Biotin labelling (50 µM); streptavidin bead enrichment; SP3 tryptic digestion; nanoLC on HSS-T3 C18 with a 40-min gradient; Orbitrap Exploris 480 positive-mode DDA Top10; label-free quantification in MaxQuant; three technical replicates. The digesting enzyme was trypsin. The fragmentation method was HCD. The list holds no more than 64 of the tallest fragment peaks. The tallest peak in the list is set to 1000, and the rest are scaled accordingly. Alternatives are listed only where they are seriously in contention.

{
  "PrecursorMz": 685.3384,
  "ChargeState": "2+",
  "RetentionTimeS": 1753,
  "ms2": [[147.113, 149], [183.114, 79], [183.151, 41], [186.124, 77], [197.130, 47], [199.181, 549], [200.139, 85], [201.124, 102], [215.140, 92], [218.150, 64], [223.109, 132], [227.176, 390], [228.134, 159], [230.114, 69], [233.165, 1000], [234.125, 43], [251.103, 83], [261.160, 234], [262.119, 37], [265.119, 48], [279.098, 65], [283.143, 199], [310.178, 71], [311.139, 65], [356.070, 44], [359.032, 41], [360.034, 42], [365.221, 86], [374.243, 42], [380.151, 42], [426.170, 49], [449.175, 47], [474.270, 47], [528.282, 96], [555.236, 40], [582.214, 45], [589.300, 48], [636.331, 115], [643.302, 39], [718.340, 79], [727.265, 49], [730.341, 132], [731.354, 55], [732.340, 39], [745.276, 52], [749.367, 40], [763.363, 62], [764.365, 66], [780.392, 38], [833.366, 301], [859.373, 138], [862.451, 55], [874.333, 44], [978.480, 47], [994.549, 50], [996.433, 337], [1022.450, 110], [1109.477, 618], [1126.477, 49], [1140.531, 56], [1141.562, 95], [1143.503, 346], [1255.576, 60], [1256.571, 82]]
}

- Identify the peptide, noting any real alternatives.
  LLFYDEDNNVK (very high)

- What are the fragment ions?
  147.113 is y1, 199.181 is a2, 227.176 is b2, 374.243 is b3, 426.170 is internal-FYD, 474.270 is y4, 589.300 is y5, 718.340 is y6, 763.363 is b6-H2O, 833.366 is y7, 996.433 is y8, 1126.477 is y9-NH3, 1143.503 is y9, 1256.571 is y10
Another precursor seems to contribute: FISYESDYFAK (2+, m/z 685.32): 218.150 is y2, 261.160 is b2, 365.221 is y3, 528.282 is y4, 730.341 is y6, 1022.450 is y8, 1109.477 is y9